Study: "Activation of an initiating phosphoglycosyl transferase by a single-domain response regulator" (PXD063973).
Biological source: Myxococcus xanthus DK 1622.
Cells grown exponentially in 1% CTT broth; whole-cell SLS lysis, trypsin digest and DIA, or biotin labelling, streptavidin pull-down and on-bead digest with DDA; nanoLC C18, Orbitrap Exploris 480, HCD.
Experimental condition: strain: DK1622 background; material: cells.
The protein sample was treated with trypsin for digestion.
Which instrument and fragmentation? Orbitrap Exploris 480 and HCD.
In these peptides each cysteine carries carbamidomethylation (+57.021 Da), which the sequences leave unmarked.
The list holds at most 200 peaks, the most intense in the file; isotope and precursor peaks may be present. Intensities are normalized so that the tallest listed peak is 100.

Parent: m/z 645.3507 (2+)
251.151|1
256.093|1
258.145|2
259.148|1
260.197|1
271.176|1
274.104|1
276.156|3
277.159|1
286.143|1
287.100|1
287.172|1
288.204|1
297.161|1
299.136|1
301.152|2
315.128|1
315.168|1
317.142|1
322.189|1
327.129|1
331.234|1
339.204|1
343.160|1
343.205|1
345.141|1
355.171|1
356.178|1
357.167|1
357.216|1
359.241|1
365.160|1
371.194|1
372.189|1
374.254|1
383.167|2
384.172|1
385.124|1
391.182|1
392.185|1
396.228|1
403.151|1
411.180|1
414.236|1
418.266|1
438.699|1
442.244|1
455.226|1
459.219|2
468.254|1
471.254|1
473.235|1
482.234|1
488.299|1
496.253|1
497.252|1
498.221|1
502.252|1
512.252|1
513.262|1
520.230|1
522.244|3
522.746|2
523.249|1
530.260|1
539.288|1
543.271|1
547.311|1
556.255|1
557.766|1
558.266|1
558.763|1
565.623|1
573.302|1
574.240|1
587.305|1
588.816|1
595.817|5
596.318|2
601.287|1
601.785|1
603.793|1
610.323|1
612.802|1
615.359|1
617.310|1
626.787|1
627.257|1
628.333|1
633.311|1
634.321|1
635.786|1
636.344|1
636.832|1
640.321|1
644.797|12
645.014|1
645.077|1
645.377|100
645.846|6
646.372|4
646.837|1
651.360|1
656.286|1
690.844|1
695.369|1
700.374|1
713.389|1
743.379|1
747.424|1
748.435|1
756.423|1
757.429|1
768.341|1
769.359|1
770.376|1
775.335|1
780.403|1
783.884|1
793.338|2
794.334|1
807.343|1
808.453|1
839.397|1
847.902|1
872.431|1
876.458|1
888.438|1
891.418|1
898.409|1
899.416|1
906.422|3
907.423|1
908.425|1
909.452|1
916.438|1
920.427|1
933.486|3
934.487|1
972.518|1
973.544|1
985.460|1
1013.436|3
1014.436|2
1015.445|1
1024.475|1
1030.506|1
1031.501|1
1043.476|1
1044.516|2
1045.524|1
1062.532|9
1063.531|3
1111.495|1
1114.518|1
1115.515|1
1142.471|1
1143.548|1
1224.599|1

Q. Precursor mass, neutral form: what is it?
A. That works out to 1288.687 Da: (m/z − 1.00728) × 2.

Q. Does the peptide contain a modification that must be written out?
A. Modifications to report: none.

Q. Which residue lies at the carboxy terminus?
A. It is lysine (K).

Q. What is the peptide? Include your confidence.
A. VKEGESIESALK 0.99

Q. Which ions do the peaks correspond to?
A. internal GES-H2O = 256.093; y2+ = 260.197; internal GES = 274.104; internal KEG = 315.168; y6-NH3++ = 322.189; y3+ = 331.234; b3-H2O+ = 339.204; b3+ = 357.216; b4-H2O+ = 396.228; b4+ = 414.236; y4+ = 418.266; b5+ = 543.271; y5+ = 547.311; y11-NH3++ = 587.305; y11++ = 595.817; y11++ M+1 = 596.318; precursor-H2O++ = 636.344; precursor-NH3++ = 636.832; y7+ = 747.424; b8+ = 872.431; y8+ = 876.458; y9+ = 933.486; y9+ M+1 = 934.487; b10+ = 1030.506; b10+ M+1 = 1031.501; y10-H2O+ = 1044.516; y10-H2O+ M+1 = 1045.524; y10+ = 1062.532; y10+ M+1 = 1063.531
Probably co-isolated: ELKDAGVLSDEEYNAKR, 3+, precursor 646.33. Ions: y3+ = 374.254; y5+ = 651.360; y6+ = 780.403; y8+ = 1024.475; y9+ = 1111.495